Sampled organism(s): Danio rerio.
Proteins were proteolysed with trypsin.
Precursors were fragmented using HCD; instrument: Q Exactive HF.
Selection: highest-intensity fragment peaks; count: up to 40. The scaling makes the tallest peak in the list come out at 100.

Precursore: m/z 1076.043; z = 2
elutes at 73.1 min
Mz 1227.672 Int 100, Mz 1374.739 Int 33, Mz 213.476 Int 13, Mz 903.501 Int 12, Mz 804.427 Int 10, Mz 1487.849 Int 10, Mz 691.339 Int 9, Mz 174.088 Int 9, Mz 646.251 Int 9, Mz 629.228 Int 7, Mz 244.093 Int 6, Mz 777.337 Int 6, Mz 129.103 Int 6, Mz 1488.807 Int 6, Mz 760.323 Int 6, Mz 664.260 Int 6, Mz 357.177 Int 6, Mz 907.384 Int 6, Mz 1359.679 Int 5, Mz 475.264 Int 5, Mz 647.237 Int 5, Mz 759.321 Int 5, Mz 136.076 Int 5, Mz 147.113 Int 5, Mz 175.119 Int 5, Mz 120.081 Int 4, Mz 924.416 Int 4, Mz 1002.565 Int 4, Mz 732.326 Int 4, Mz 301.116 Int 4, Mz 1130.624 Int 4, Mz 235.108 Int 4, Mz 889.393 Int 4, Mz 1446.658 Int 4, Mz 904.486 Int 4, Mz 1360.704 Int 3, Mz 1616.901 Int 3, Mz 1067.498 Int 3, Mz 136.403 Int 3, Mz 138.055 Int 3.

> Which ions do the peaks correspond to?
120.081 -> imm(F), 175.119 -> y1, 235.108 -> b2, 244.093 -> EN internal, 301.116 -> GEN internal, 357.177 -> NEL internal, 475.264 -> y5, 646.251 -> b6-H2O, 647.237 -> b6-NH3, 664.260 -> b6, 691.339 -> y7, 759.321 -> b7-H2O, 760.323 -> b7-NH3, 777.337 -> b7, 804.427 -> y8, 903.501 -> y9, 907.384 -> b8-NH3, 924.416 -> b8, 1002.565 -> y10, 1130.624 -> y11, 1227.672 -> y12, 1374.739 -> y13, 1487.849 -> y14

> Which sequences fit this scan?
SFGENELFPQVVLSEGSVGR 0.99

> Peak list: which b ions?
b2, b6, b7 and b8.

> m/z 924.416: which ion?
m/z 924.416 = b8; the first 8 residues (SFGENELF), charge 1+.

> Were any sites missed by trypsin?
The peptide contains none.